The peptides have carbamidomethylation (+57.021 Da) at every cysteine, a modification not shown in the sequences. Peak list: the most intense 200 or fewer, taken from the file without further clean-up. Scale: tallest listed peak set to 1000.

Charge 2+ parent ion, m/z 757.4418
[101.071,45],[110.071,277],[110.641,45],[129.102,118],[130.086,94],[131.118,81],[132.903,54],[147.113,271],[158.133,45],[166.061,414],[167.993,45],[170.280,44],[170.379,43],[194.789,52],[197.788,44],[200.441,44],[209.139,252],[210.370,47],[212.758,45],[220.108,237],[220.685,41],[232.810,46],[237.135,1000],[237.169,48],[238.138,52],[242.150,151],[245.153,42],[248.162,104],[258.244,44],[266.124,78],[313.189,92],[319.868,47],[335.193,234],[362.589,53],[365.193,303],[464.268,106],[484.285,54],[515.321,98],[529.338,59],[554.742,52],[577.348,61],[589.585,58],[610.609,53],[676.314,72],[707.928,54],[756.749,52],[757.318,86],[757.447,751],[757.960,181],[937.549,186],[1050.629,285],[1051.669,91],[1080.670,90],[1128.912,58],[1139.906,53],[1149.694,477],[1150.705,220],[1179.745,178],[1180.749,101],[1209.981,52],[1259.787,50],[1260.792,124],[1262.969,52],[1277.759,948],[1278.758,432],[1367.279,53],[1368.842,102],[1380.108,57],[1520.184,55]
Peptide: VHQVLYRALVSTK
P(correct): 99%
Modifications: none
Chemical formula: C69H116N20O18
Error: -5.7 ppm
Share of listed intensity explained: 64%
Source protein: Thiosulfate sulfurtransferase (TST, Q16762)
Protein positions: 2-14
Organism: Homo sapiens
Residues whose order the peaks leave open: V1-H2, Y6-A8, L9-V10
Fragment matches:
imm(Q) 101.071
imm(H) 110.071
y1-H2O 129.102
y1-NH3 130.086
y1 147.113
a2 209.139
b2 237.135
b2 13C 238.138
y2 248.162
internal HQ 266.124
y3 335.193
b3 365.193
b4 464.268
b8^2 484.285
y5-H2O 529.338
b5 577.348
precursor^2 757.447
y8 937.549
y9 1050.629
y10 1149.694
y10 13C 1150.705
y11 1277.759
y11 13C 1278.758

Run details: Sample species: Homo sapiens. The enzyme used for digestion was trypsin. For these spectra the fragmentation method was HCD.